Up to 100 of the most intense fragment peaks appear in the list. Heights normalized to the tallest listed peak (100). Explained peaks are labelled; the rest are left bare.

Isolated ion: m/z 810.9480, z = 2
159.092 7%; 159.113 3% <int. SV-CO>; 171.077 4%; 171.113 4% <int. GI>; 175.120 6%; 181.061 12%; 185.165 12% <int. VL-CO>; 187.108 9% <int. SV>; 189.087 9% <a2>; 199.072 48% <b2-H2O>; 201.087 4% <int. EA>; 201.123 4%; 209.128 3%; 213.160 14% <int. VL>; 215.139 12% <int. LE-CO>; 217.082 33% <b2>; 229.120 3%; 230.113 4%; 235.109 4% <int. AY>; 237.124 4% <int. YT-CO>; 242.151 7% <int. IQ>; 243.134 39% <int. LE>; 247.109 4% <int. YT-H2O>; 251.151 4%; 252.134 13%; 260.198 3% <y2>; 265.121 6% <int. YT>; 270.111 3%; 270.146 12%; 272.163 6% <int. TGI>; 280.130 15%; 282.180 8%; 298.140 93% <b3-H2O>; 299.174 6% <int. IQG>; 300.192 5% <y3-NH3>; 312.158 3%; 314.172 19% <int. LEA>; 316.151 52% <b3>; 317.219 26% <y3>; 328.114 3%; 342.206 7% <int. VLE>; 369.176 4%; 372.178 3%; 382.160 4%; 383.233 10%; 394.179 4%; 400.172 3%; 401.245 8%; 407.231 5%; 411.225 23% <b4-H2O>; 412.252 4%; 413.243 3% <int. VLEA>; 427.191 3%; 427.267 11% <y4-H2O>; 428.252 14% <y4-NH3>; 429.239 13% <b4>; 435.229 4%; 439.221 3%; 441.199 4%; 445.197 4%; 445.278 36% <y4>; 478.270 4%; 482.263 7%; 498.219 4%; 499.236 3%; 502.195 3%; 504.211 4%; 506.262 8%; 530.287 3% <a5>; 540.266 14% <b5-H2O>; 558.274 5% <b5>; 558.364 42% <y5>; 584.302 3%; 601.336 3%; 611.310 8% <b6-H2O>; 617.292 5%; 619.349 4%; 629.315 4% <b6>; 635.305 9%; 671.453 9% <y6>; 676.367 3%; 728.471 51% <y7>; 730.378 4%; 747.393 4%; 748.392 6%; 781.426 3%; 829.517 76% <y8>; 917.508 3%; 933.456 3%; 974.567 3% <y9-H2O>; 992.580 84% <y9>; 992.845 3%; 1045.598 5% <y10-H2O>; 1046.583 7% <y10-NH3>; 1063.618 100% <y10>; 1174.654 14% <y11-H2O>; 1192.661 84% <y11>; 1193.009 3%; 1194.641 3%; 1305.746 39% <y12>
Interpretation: ESVLEAYTGIIQGLK
Probability correct: 0.99
Chemical formula: C73H121N17O24
Calculated mass: 1619.8770 Da
Error: +2.7 ppm
Explained intensity: 80%
Bonds covered: 12 of 14
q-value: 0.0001
Observed mass: 1619.881 Da
Order not fixed by the main ion series: E1-S2, L14-K15

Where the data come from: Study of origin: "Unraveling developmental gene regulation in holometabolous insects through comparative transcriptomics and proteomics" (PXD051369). This sample is of Bombyx mori origin. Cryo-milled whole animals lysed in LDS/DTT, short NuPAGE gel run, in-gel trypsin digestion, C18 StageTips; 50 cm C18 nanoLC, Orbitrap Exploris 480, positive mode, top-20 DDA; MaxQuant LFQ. Digested with trypsin. Peptides were fragmented with HCD and the spectra were recorded on Orbitrap Exploris 480.